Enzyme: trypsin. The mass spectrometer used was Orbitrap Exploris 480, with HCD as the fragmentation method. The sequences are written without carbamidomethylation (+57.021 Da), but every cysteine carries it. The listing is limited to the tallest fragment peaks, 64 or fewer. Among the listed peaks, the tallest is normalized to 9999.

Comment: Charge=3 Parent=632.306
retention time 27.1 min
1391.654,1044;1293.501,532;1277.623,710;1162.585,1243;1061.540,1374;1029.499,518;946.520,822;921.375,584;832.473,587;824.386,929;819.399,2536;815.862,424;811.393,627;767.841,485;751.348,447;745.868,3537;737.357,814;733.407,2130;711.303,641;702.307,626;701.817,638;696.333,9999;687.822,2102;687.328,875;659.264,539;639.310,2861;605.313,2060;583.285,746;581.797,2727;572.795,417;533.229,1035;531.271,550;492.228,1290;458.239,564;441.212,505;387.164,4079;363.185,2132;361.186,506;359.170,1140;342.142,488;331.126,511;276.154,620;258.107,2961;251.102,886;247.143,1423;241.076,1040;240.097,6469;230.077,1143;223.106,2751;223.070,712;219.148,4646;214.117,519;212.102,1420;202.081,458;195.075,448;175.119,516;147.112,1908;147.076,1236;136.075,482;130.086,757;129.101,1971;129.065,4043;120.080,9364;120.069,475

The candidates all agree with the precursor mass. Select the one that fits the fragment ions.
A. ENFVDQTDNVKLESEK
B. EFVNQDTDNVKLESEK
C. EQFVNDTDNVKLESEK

C, peptide EQFVNDTDNVKLESEK.

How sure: 0.99
Fragment matches: 147.112: y1+, 276.154: y2+, 363.185: y3+, 492.228: y4+, 605.313: y5+, 733.407: y6+, 832.473: y7+, 946.520: y8+, 1061.540: y9+, 531.271: y9++, 1162.585: y10+, 581.797: y10++, 1277.623: y11+, 639.310: y11++, 1391.654: y12+, 696.333: y12++, 745.868: y13++, 819.399: y14++, 258.107: b2+, 129.101: y1-H2O+, 130.086: y1-NH3+, 572.795: y10-H2O++, 687.328: y12-H2O++, 687.822: y12-NH3++, 737.357: y13-NH3++, 240.097: b2-H2O+, 387.164: b3-H2O+, 202.081: ND-CO internal, 214.117: VN internal, 219.148: FV-CO internal, 230.077: ND internal, 247.143: FV internal, 331.126: NDT internal, 361.186: FVN internal, 120.080: immonium F